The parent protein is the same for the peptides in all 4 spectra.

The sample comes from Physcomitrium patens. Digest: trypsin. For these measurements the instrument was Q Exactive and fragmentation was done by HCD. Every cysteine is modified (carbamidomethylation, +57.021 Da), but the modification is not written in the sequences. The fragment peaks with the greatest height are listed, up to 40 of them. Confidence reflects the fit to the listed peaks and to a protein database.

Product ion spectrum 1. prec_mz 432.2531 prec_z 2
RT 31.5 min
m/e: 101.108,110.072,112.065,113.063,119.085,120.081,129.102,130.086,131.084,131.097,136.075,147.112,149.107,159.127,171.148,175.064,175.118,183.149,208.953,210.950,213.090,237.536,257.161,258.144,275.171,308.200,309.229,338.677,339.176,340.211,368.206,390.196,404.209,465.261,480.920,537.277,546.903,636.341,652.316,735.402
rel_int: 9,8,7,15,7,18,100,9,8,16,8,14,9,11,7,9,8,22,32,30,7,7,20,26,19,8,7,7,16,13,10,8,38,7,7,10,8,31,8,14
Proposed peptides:
- KVVFDQK (almost certain)
Peak annotations:
129.102  y1-H2O
636.341  y5
258.144  y2-NH3
257.161  y2-H2O
275.171  y2
120.081  imm(F)
735.402  y6
147.112  y1
368.206  y6++
130.086  y1-NH3
101.108  a1
390.196  y3
309.229  b3-H2O

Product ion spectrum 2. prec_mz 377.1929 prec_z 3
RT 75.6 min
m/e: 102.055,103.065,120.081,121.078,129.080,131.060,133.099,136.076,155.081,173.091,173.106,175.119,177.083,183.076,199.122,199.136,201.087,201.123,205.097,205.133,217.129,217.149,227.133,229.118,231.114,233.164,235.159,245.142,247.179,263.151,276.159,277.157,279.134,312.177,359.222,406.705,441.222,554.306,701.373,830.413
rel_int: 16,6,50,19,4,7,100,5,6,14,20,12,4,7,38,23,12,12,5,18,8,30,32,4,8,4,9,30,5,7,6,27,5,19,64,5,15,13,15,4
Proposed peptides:
- VEAEFLEHR (almost certain)
Peak annotations:
120.081  imm(F)
312.177  y2
102.055  imm(E)
701.373  y5
441.222  y3
554.306  y4
201.123  a2
175.119  y1
406.705  y6-H2O++
229.118  b2
830.413  y6

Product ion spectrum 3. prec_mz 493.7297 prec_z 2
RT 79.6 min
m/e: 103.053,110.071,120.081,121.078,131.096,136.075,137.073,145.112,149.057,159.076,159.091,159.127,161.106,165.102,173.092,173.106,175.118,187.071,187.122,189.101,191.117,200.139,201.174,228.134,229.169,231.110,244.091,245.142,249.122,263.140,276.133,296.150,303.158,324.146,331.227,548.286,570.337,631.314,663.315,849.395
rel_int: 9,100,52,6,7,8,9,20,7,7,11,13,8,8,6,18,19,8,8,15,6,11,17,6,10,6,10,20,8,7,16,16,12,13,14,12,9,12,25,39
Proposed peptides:
- HWDEMLR (highly likely)
Peak annotations:
110.071  imm(H)
849.395  y6
663.315  y5
175.118  y1
296.150  a2
324.146  b2
548.286  y4
159.091  imm(W)

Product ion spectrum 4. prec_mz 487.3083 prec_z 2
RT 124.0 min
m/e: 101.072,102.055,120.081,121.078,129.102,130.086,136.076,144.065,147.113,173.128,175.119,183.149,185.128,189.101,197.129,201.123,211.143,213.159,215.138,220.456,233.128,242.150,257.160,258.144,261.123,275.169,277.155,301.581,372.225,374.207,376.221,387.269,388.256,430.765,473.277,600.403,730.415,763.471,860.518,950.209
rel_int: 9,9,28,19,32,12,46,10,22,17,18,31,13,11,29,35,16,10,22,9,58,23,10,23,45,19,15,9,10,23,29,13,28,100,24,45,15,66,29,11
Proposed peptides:
- LPYIVIQK (almost certain)
Peak annotations:
430.765  y7++
763.471  y6
233.128  internal-PY-CO
136.076  imm(Y)
600.403  y5
261.123  internal-PY
129.102  y1-H2O
183.149  a2
860.518  y7
376.221  internal-YIV
388.256  y3
473.277  internal-PYIV
242.150  internal-IQ
258.144  y2-NH3
374.207  b3
147.113  y1
275.169  y2
211.143  b2
277.155  internal-YI
130.086  y1-NH3
257.160  y2-H2O
213.159  internal-IV
101.072  imm(Q)

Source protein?
BTB domain-containing protein (LOC112290268, A0A2K1L7S7).

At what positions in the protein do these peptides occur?
KVVFDQK (128-134), HWDEMLR (156-162), LPYIVIQK (183-190), VEAEFLEHR (264-272).

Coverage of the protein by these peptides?
31 of 359 residues; coverage 9%.